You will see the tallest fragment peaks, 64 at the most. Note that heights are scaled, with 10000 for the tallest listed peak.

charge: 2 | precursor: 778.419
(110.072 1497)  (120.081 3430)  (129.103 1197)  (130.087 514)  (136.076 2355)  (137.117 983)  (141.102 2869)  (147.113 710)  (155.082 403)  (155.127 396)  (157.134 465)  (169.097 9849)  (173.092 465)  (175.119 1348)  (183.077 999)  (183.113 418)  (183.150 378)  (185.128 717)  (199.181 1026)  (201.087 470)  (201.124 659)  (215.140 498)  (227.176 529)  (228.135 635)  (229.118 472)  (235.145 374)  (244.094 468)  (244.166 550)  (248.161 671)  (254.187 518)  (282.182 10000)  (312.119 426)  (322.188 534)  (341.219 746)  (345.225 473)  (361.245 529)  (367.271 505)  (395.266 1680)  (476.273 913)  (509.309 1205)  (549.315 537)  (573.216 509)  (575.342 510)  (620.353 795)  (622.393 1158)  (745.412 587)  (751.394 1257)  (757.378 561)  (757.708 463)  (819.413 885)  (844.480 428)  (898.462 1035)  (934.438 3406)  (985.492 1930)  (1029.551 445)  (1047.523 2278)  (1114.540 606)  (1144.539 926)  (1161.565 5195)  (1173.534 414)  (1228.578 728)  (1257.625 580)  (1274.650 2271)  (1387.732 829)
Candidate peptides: {"(+26)-AALLNLDEDVDLTK": "probable, 85%"}
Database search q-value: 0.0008; Organism: Drosophila melanogaster
Fragment matches:
(110.072 1497)[none]  (120.081 3430)[none]  (129.103 1197)[y1-H2O]  (130.087 514)[y1-NH3]  (136.076 2355)[none]  (137.117 983)[none]  (141.102 2869)[a2]  (147.113 710)[y1]  (155.082 403)[none]  (155.127 396)[none]  (157.134 465)[int AL-CO]  (169.097 9849)[b2]  (173.092 465)[none]  (175.119 1348)[none]  (183.077 999)[none]  (183.113 418)[none]  (183.150 378)[none]  (185.128 717)[int AL]  (199.181 1026)[int LL-CO]  (201.087 470)[none]  (201.124 659)[int LD-CO]  (215.140 498)[int LT]  (227.176 529)[int LL]  (228.135 635)[int LN]  (229.118 472)[int LD]  (235.145 374)[none]  (244.094 468)[none]  (244.166 550)[none]  (248.161 671)[y2]  (254.187 518)[a3]  (282.182 10000)[b3]  (312.119 426)[none]  (322.188 534)[none]  (341.219 746)[int LLN]  (345.225 473)[none]  (361.245 529)[y3]  (367.271 505)[a4]  (395.266 1680)[b4]  (476.273 913)[y4]  (509.309 1205)[b5]  (549.315 537)[none]  (573.216 509)[none]  (575.342 510)[y5]  (620.353 795)[none]  (622.393 1158)[b6]  (745.412 587)[none]  (751.394 1257)[none]  (757.378 561)[none]  (757.708 463)[none]  (819.413 885)[y7]  (844.480 428)[none]  (898.462 1035)[none]  (934.438 3406)[y8]  (985.492 1930)[none]  (1029.551 445)[none]  (1047.523 2278)[y9]  (1114.540 606)[none]  (1144.539 926)[y10-NH3]  (1161.565 5195)[y10]  (1173.534 414)[none]  (1228.578 728)[none]  (1257.625 580)[y11-NH3]  (1274.650 2271)[y11]  (1387.732 829)[y12]

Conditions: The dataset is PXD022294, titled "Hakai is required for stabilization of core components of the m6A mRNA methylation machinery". Sample species: Drosophila melanogaster. Conditions of this sample: strain: S2R+; material: cells; silac mix: Hakai knockdown (heavy) vs lacZ control knockdown (light), forward. The protease here was trypsin. Instrument: Q Exactive Plus; fragmentation: HCD.